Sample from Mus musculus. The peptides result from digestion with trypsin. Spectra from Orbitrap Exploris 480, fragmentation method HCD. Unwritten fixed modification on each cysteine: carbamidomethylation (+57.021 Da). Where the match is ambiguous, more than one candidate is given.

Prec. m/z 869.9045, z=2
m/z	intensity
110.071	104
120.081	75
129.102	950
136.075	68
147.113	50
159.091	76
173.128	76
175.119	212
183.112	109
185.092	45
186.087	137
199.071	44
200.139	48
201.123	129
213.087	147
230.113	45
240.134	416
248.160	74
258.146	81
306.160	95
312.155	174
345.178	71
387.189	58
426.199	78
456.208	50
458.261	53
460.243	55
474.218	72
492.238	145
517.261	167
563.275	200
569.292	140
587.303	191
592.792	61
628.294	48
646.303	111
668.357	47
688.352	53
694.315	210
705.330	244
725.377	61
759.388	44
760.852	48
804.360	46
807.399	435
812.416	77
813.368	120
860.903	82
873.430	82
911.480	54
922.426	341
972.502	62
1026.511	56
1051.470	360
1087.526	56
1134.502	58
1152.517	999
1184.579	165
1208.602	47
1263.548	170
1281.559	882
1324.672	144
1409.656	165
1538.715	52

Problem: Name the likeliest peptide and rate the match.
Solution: LSEKETEDLMAWMR [0.90]

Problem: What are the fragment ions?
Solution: 175.119 (y1), 306.160 (y2), 492.238 (y3), 563.275 (y4), 694.315 (y5), 807.399 (y6), 922.426 (y7), 1051.470 (y8), 1152.517 (y9), 1281.559 (y10), 1409.656 (y11), 705.330 (y11^2+), 813.368 (y13^2+), 201.123 (b2), 458.261 (b4), 587.303 (b5), 688.352 (b6), 1134.502 (y9-H2O), 1263.548 (y10-H2O), 760.852 (y12-H2O^2+), 804.360 (y13-H2O^2+), 183.112 (b2-H2O), 312.155 (b3-H2O), 569.292 (b5-H2O), 173.128 (a2), 860.903 (precursor-H2O^2+), 240.134 (internal EK-H2O), 258.146 (internal EK), 345.178 (internal SEK), 387.189 (internal EKE), 474.218 (internal SEKE), 159.091 (imm(W))